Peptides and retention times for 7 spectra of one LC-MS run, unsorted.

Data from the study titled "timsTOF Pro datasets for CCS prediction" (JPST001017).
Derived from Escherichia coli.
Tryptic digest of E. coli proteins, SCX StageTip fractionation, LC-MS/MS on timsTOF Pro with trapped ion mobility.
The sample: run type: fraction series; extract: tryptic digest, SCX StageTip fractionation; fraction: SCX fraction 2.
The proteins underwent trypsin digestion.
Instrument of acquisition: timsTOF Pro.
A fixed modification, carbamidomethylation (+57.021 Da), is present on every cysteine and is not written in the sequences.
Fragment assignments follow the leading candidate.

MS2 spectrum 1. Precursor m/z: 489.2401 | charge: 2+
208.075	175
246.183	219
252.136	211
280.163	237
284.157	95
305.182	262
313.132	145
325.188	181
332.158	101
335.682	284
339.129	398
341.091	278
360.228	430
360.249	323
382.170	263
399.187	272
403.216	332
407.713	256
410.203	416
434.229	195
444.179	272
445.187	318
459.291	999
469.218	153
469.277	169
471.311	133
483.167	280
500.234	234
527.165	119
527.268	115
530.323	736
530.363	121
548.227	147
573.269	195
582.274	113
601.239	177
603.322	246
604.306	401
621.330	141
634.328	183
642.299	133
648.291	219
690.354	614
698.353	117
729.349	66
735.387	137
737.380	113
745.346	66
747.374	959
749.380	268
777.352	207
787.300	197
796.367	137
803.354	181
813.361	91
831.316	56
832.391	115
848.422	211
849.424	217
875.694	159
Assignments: 246.183 y2, 360.228 y3, 459.291 y4, 530.323 y5, 690.354 y6, 747.374 y7, 813.361 b8-H2O, 848.422 y8, 849.424 y8 13C
Peptide: ETGCAVNVK
Probability: 0.99
Runners-up: none close
Elution time: 23.9 minutes

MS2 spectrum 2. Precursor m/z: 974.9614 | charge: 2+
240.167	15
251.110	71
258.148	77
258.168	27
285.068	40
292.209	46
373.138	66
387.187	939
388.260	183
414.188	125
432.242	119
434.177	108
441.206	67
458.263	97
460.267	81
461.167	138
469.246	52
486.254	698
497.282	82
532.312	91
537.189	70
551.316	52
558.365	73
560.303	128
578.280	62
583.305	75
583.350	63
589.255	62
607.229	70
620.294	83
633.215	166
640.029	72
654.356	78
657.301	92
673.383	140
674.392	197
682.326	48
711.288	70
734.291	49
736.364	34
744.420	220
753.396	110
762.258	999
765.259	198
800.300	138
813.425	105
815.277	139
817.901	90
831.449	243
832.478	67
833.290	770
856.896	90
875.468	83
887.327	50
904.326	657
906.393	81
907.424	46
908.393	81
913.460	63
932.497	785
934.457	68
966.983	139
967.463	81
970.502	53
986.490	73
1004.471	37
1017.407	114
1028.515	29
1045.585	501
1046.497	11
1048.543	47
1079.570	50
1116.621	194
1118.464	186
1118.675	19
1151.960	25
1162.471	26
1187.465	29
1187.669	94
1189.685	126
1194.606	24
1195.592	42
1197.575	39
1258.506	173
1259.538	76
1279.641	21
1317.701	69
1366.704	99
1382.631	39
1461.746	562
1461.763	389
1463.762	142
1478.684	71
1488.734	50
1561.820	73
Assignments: 258.148 y2-H2O, 432.242 y4, 461.167 b4, 560.303 y5, 633.215 b6, 673.383 y6, 736.364 y15-NH3++, 744.420 y7, 762.258 b7, 815.277 b8-H2O, 817.901 y16-NH3++, 831.449 y8, 833.290 b8, 904.326 b9, 932.497 y9, 1017.407 b10, 1045.585 y10, 1116.621 y11, 1118.464 b11, 1187.465 b12-H2O, 1187.669 y12, 1258.506 b13-H2O, 1488.734 y15
Peptide: (pyro)-QADYGDEAALTSALQGVEK
Probability: 0.99
Runners-up: none close
Elution time: 76.3 minutes

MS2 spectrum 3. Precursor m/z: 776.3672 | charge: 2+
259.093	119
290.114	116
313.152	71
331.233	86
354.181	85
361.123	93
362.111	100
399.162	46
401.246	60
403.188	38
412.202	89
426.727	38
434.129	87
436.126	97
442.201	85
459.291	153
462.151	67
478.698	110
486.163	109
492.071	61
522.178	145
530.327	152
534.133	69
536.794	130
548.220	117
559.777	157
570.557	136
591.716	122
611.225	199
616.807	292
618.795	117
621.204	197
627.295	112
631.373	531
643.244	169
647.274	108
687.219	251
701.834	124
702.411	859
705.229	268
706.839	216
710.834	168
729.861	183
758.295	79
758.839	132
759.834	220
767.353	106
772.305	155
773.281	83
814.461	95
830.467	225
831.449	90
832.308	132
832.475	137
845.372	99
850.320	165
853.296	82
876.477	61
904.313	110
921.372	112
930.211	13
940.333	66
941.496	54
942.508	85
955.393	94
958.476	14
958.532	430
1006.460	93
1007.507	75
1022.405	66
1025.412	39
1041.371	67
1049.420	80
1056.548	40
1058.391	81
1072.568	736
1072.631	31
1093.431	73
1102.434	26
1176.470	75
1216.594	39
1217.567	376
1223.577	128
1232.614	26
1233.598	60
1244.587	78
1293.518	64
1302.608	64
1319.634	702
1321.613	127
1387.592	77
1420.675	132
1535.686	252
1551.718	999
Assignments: 331.233 y3, 362.111 int SCN, 442.201 int NQQA, 459.291 y4, 462.151 b4-H2O, 530.327 y5, 536.794 y10++, 616.807 y11++, 631.373 y6, 701.834 y13-H2O++, 702.411 y7, 705.229 b6-NH3, 710.834 y13++, 767.353 precursor-H2O++, 830.467 y8, 832.308 b7-H2O, 850.320 b7, 904.313 b8-NH3, 921.372 b8, 941.496 y9-NH3, 958.532 y9, 1022.405 b9, 1072.568 y10, 1093.431 b10, 1232.614 y11, 1302.608 y12-NH3, 1319.634 y12, 1387.592 b13-H2O, 1420.675 y13, 1551.718 precursor
Peptide: MTSCNQQATAQALK
Probability: 0.99
Runners-up: none close
Elution time: 30.0 minutes

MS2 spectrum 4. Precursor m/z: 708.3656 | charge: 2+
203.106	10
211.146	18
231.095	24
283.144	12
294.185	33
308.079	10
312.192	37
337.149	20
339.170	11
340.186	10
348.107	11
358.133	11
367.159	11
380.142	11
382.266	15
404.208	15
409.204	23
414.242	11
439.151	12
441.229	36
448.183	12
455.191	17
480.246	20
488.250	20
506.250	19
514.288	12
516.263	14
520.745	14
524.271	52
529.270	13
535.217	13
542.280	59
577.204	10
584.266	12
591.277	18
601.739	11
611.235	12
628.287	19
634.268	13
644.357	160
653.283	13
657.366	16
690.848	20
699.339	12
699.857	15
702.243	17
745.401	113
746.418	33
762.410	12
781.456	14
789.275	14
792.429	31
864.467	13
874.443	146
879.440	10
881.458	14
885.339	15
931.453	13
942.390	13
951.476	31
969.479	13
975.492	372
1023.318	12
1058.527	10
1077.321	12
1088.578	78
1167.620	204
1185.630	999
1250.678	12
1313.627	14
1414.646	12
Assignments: 203.106 a2, 231.095 b2, 312.192 int PLT, 340.186 int EPL, 441.229 b4, 488.250 y9++, 524.271 b5-H2O, 542.280 b5, 644.357 y6, 699.857 precursor-NH3++, 745.401 y7, 874.443 y8, 975.492 y9, 1088.578 y10, 1167.620 y11-H2O, 1185.630 y11
Peptide: TEPLTETPELSAK
Probability: 0.99
Runners-up: none close
Elution time: 45.9 minutes

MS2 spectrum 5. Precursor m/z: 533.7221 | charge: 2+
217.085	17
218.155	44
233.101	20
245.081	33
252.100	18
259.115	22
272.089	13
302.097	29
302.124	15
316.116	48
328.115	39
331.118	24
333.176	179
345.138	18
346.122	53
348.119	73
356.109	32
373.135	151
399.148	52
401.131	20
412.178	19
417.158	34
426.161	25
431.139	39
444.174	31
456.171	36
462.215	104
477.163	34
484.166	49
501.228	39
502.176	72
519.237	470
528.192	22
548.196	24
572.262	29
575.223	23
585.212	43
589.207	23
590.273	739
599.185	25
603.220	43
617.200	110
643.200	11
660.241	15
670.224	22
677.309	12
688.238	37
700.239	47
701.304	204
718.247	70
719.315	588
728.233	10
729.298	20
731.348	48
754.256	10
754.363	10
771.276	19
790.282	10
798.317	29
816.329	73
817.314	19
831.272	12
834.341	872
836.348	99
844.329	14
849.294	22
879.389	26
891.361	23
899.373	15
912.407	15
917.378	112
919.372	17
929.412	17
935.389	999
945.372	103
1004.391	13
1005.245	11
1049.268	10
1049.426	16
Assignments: 302.097 int GED, 333.176 y3, 346.122 int TDE, 348.119 b3, 373.135 int DEAG, 417.158 int TDEA, 462.215 y4, 477.163 b4, 501.228 y5-H2O, 519.237 y5, 548.196 b5, 572.262 y6-H2O, 590.273 y6, 701.304 y7-H2O, 719.315 y7, 816.329 y8-H2O, 817.314 y8-NH3, 831.272 b8-H2O, 834.341 y8, 849.294 b8, 917.378 y9-H2O, 935.389 y9
Peptide: MTDEAGEDAK
Probability: 0.99
Runners-up: none close
Elution time: 20.2 minutes

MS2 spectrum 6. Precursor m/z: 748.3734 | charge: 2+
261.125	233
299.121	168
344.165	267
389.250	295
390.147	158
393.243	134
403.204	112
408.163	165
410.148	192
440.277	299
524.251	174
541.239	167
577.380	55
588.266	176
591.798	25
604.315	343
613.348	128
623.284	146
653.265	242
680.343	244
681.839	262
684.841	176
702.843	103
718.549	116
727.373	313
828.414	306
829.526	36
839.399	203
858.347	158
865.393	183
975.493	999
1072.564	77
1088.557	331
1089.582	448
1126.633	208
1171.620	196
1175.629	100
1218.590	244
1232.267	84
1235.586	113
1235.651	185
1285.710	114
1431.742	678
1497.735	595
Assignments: 261.125 b2, 344.165 b3-CH4SO, 389.250 y3, 390.147 b3-H2O, 408.163 b3, 604.315 b5-CH4SO, 613.348 y5, 727.373 y6, 865.393 b7-H2O, 975.493 y8, 1171.620 y10-CH4SO, 1218.590 y10-NH3
Peptide: M(ox)IM(ox)LFTNSHTIR
Probability: 0.99
Runners-up: none close
Elution time: 54.4 minutes

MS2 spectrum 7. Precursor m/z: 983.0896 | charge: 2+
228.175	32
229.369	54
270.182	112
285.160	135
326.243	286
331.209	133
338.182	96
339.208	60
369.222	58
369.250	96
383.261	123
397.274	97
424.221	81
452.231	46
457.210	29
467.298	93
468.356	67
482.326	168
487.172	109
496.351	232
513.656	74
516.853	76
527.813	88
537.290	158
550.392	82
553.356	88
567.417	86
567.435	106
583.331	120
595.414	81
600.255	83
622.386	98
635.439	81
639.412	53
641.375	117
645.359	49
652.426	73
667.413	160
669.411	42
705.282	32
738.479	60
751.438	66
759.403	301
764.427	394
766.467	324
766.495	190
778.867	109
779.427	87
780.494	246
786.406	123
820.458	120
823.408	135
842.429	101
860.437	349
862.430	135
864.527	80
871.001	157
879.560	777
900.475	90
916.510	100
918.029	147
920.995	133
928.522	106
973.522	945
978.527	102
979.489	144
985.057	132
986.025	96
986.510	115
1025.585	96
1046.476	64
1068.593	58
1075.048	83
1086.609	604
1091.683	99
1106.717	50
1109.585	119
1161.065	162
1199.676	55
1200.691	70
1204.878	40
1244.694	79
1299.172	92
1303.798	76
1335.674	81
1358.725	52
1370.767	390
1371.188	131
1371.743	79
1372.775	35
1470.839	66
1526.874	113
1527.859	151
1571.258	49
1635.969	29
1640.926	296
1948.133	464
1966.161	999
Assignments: 270.182 int VLG, 326.243 b3, 331.209 y3, 369.250 int VLGV, 383.261 int LVLG, 496.351 b5, 567.417 a6, 595.414 b6, 652.426 b7, 738.479 a8, 759.403 y7, 766.495 b8, 820.458 y16++, 842.429 y8-H2O, 860.437 y8, 879.560 b9, 918.029 y18-NH3++, 973.522 y9, 1068.593 y10-H2O, 1086.609 y10, 1199.676 y11, 1303.798 b13-H2O, 1370.767 y13, 1526.874 y15
Peptide: ILVLGVGNILLTDEAIGVR
Probability: 0.99
Runners-up: none close
Elution time: 95.2 minutes